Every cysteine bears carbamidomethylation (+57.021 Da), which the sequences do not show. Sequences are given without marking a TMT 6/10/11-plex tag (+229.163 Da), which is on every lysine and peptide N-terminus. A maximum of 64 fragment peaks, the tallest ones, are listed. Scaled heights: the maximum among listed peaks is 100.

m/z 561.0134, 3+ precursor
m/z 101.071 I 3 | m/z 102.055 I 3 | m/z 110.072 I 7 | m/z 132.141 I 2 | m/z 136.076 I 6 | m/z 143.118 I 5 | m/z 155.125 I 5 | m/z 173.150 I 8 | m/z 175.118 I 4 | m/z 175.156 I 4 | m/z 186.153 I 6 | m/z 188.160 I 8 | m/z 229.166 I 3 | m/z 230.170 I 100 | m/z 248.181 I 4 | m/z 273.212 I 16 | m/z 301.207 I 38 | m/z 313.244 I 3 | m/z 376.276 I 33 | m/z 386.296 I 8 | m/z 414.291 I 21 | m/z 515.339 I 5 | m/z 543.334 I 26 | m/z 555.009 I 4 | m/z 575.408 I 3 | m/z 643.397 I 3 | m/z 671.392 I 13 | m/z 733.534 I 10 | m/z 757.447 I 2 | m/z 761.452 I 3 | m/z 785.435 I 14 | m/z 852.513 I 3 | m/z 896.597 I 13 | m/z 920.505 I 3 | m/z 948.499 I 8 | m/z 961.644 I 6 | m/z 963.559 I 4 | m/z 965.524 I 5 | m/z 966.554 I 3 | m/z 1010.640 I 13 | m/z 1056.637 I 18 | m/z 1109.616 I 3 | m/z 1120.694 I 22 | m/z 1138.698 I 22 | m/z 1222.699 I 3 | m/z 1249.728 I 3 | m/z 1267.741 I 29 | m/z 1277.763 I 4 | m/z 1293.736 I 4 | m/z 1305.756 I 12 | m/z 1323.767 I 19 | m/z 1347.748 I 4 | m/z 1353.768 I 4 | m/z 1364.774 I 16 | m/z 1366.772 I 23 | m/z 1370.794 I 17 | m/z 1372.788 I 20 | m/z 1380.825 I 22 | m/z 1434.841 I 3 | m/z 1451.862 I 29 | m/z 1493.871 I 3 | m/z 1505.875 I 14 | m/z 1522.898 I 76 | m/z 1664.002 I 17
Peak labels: 376.28 -> y1, 733.53 -> y2, 896.60 -> y3, 1010.64 -> y4, 1138.70 -> y5, 1267.74 -> y6, 1380.83 -> y7, 301.21 -> b1, 414.29 -> b2, 543.33 -> b3, 671.39 -> b4, 785.44 -> b5, 948.50 -> b6, 1305.76 -> b7, 1249.73 -> y6-H2O, 273.21 -> a1, 386.30 -> a2, 515.34 -> a3, 643.40 -> a4, 920.51 -> a6, 1277.76 -> a7, 555.01 -> precursor-H2O+++, 101.07 -> imm Q, 102.06 -> imm E, 136.08 -> imm Y, 230.17 -> intact tag
Peptide: AIEQNYKK, confident, 99%
Modified residues: only the fixed ones; Elemental formula: C68[13C]12H132N15[15N]3O20; Calculated monoisotopic mass: 1680.0179 Da; Mass error: +0.3 ppm; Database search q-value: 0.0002; Stretches of unproven order: none

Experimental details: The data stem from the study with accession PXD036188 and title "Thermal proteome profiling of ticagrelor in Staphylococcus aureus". Organism of origin: Staphylococcus aureus. Recorded for this sample: tmt mix: ticagrelor doses and temperatures (2D thermal proteome profiling). The protease used was trypsin. Spectrometer: Q Exactive.